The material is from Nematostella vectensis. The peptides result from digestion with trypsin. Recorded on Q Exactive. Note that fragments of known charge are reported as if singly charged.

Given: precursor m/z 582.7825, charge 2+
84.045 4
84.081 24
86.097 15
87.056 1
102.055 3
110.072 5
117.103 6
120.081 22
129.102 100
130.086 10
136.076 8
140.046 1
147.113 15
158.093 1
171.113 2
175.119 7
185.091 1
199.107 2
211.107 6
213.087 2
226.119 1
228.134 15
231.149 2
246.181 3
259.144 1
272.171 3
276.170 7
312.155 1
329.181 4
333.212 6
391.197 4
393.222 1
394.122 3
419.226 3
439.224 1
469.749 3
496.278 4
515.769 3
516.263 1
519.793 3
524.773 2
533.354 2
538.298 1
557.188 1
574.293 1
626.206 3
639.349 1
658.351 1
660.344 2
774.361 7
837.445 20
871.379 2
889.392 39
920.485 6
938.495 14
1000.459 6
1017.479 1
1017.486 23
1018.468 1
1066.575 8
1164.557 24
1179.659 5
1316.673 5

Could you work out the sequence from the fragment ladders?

A neutral mass of 1163.550 Da follows from the precursor at m/z 582.7825 with charge 2+.

y series | from C-terminus | start H2O + H+ (19.018):
y1 147.113: +128.095 = K
y2 246.181: +99.068 = V
y3 333.212: +87.031 = S
y4 496.278: +163.066 = Y
y6 774.361: +278.083 = perhaps D + Y, or M + M(+15.99) (order unknown)
y7 889.392: +115.031 = D
y8 1017.486: +128.094 = K
Interval from the last y ion to the full peptide (MH+): 147.07 = F

Start at 1.007 (a proton) and follow the b series from the N-terminus:
b2 276.170: +275.163 = perhaps F + K (order unknown)
b3 391.197: +115.027 = D

That gives FKD[278.083 Da]YSVK; these steps do not settle the rest.

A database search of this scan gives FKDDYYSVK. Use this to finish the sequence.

278.083 Da is DY, whose residues add up to 278.090.
Total: 1163.550 Da calculated, 1163.550 Da from the precursor.

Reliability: 0.99
Ions assigned: 147.113 y1 | 246.181 y2 | 333.212 y3 | 496.278 y4 | 774.361 y6 | 889.392 y7 | 1017.486 y8 | 276.170 b2 | 391.197 b3 | 129.102 y1-H2O | 130.086 y1-NH3 | 871.379 y7-H2O | 259.144 b2-NH3 | 1164.557 precursor | 394.122 internal DDY | 557.188 internal DDYY | 84.081 imm K-NH3 | 120.081 imm F | 136.076 imm Y